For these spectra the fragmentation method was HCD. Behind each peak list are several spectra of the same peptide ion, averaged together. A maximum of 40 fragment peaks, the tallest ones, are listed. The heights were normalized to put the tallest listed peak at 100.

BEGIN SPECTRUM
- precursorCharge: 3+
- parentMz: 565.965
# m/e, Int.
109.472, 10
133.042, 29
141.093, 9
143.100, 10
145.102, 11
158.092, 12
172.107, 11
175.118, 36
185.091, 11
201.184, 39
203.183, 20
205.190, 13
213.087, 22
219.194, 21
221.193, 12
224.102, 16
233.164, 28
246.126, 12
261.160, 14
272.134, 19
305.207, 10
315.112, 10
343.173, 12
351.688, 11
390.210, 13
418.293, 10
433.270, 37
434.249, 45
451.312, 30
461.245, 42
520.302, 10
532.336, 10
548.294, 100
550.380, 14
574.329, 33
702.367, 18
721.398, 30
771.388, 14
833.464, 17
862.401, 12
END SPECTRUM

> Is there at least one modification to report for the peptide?
Yes, the following: an iTRAQ 8-plex tag on the N-terminus and carbamidomethylation on C5.

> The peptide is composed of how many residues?
Residues: 12.

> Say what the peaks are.
| m/z | ion |
|---|---|
| 133.042 | immonium C(cam) |
| 158.092 | y1-17 |
| 175.118 | y1 |
| 233.164 | internal-LF-28 |
| 261.160 | internal-LF |
| 272.134 | y2-17 |
| 305.207 | tag ion |
| 315.112 | internal-PGC(+57.02) |
| 390.210 | y3 |
| 434.249 | b1 |
| 461.245 | y4 |
| 520.302 | a2 |
| 548.294 | b2 |
| 574.329 | y5 |
| 702.367 | b4 |
| 721.398 | y6 |
| 862.401 | b5 |

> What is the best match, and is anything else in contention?
(+304.21)-ENPGC(+57.02)LFIATNR - very strong